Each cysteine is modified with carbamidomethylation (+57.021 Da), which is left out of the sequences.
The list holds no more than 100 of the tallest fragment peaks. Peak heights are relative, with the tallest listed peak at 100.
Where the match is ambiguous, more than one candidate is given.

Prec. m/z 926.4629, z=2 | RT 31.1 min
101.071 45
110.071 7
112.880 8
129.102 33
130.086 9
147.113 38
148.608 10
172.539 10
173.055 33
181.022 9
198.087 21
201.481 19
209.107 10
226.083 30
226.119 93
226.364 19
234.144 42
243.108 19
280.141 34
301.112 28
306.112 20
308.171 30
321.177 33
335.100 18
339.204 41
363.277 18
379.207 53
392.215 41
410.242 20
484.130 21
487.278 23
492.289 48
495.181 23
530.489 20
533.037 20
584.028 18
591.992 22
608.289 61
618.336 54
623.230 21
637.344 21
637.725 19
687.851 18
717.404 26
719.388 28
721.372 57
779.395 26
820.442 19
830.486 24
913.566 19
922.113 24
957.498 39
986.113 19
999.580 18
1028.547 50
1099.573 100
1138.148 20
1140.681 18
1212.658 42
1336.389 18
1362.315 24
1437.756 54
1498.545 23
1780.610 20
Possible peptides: {"GDQNPQIAAHVISEASSK": 0.99}
Modified residues: none
Monoisotopic mass: 1850.9123 Da
Explained intensity: 55%
Backbone bonds with an ion: 14 of 17
Precursor neutral mass: 1850.911 Da
Residues the ladder does not order: G1-D2, P5-Q6, S13-E14
Ions assigned: y11 = 1099.573; y6 = 608.289; y7 = 721.372; PQIAAH internal = 618.336; y14 = 1437.756; AAHV internal = 379.207; y10 = 1028.547; Imm-Q = 101.071; y12 = 1212.658; y2 = 234.144; PQI internal = 339.204; y4 = 392.215; y9 = 957.498; y1 = 147.113; AAH internal = 280.141; y3 = 321.177; b2 = 173.055; y1-H2O = 129.102; AHV internal = 308.171; b3 = 301.112; y14++ = 719.388; b5-NH3 = 495.181; PQIA internal = 410.242; y8 = 820.442; y1-NH3 = 130.086; Imm-H = 110.071

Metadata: Recorded for this sample: run type: standard. Fragmentation type: HCD. Sample: chemically synthesised peptides.